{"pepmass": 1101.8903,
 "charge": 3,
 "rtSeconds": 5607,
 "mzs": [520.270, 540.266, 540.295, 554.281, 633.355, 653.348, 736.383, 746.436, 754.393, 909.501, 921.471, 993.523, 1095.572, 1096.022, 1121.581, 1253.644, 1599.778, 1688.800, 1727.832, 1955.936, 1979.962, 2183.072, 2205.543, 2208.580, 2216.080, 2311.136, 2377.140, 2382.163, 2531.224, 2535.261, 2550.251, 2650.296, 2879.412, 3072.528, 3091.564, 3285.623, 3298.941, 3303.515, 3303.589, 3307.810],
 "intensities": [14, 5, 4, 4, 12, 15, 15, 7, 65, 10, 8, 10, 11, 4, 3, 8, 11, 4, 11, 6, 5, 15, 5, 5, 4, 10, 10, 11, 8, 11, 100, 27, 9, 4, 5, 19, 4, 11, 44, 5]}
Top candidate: VDPIDLTPAAQNIDIQQM[+15.9949]AGTWYLLNTASK (secure)
Formula: C146H231N37O48S | Precursor mass error: -0.1 ppm | Bonds covered: 17 of 29 | Measured neutral mass: 3302.649 Da
Marked peaks: {"520.270": "y5", "540.266": "b5", "633.355": "y6", "653.348": "b6", "736.383": "b7-H2O", "746.436": "y7", "754.393": "b7", "909.501": "y8", "993.523": "b10", "1095.572": "y9", "1121.581": "b11", "1253.644": "y11", "1599.778": "y14", "1727.832": "y15", "1955.936": "y17", "1979.962": "b18", "2183.072": "y19", "2311.136": "y20", "2377.140": "b22-H2O", "2382.163": "y21", "2550.251": "y23", "2879.412": "y26", "3072.528": "y28-NH3"}

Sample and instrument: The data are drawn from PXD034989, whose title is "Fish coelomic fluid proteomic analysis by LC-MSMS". Proteins were cut into peptides with trypsin. Instrument of acquisition: timsTOF Pro.